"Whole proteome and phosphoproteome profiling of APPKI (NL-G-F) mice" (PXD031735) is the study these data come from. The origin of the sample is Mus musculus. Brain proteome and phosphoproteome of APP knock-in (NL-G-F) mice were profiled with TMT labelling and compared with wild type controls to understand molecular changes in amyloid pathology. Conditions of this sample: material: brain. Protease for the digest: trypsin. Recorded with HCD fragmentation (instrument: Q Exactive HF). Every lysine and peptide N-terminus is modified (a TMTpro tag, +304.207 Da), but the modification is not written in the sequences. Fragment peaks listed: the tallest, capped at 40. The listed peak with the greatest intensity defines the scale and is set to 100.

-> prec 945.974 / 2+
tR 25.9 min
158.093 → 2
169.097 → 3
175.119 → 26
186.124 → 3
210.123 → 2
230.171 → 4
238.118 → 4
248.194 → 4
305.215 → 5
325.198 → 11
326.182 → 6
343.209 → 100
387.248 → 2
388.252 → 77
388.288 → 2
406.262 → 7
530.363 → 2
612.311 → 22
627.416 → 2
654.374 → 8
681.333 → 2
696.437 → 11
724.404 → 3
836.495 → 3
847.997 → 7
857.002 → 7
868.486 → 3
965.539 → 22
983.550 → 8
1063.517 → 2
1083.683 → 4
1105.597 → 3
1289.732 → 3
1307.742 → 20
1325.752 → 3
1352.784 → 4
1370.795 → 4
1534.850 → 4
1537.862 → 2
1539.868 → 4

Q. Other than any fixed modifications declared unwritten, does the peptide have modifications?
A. Yes, phosphorylation on T1 and phosphorylation on S5.

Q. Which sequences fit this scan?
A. T[Phospho]PPKS[Phospho]PGDPAR (0.99)

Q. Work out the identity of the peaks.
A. y3 = 343.21, y1 = 175.12, y6 = 612.31, y10-98 = 1307.74, y3-18 = 325.20, y10-98(2+) = 654.37, y3-17 = 326.18, intact tag = 305.22, internal-PA = 169.10, y1-17 = 158.09, y7-98 = 681.33, internal-PK = 530.36, internal-PPK = 627.42